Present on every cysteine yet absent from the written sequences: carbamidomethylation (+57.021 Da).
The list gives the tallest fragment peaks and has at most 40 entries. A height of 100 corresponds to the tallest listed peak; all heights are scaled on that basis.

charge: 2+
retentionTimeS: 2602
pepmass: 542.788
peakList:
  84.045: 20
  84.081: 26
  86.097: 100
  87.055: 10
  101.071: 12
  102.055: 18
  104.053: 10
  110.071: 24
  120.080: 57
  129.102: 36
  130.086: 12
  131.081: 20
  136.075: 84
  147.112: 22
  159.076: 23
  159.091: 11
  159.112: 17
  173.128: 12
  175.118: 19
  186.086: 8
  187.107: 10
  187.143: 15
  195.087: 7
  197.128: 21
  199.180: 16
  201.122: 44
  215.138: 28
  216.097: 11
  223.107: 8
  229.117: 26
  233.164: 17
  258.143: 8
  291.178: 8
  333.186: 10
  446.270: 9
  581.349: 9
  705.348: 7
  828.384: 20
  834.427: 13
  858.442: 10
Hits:
1. DLAAGPDAINK	60%
Observed mass: 1083.561 Da
Fragment matches: 84.081 imm K-NH3, 86.097 imm L/I, 87.055 imm N, 129.102 y1-H2O, 130.086 y1-NH3, 147.112 y1, 201.122 a2, 229.117 b2

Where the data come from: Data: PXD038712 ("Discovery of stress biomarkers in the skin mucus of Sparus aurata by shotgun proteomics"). The material is from Sparus aurata. The sample: material: skin mucus; treatment: hypoxia. Proteins were cut into peptides with trypsin. The instrument in this experiment was Q Exactive.